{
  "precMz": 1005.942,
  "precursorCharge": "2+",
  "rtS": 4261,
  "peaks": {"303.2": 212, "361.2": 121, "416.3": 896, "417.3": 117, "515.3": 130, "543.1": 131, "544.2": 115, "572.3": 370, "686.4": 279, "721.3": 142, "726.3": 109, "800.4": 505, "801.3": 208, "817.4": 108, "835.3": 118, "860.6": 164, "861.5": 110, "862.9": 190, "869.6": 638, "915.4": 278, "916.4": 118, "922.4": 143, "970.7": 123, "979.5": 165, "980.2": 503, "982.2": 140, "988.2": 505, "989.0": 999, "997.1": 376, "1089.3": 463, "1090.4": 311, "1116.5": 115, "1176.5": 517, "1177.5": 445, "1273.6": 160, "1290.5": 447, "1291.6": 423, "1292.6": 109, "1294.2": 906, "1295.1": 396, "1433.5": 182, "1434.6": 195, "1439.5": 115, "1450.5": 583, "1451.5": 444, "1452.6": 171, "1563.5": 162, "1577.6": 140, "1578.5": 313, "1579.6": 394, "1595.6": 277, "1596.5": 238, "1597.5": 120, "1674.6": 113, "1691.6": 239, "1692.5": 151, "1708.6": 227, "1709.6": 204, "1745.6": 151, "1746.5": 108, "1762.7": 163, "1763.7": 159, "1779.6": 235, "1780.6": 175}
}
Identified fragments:
y3 +AGR 303.2
y4 +L 416.3
y5 +V 515.3
y6 +G 572.3
y7 +N 686.4
y8 +N 800.4
y9 +D 915.4
y10 +C[+71.0371] 1089.3
y11 +S 1176.5
y12 +N 1290.5
y13 +C[+57.0215] 1450.5
y16^2 +SSL 869.6
b3 +C[+57.0215]LS 361.2
b6 +SLC[+57.0215] 721.3
b7 +N 835.3
b8 +S 922.4
b12 1439.5
b14 +GV 1595.6
b15 +L 1708.6
b16 +A 1779.6
y13-NH3 1433.5
b5-H2O 543.1
b14-H2O 1577.6
b14-NH3 1578.5
b15-NH3 1691.6
b16-NH3 1762.7
precursor-H2O^2 997.1
y4 13C 417.3
y8 13C 801.3
y9 13C 916.4
y10 13C 1090.4
y11 13C 1177.5
y12 13C 1291.6
y13-NH3 13C 1434.6
y13 13C 1451.5
b14 13C 1596.5
b15-NH3 13C 1692.5
b15 13C 1709.6
b16-NH3 13C 1763.7
b16 13C 1780.6
Call: C[+57.0215]LSSLC[+57.0215]NSC[+71.0371]DNNGVLAGR
Confidence in the match: 90%
Chemical formula: C77H131N27O30S3; Bond coverage: 14 of 17; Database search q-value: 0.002; Residues the ladder does not order: C1-L2, S4-L5, G17-R18

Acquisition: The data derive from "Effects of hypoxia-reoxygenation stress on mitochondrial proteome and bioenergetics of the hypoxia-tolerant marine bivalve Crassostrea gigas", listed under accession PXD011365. Sample: Magallana gigas. Proteins were proteolysed with trypsin. Spectra were acquired by CID fragmentation. The fragment scans are low resolution (about ±0.5 m/z).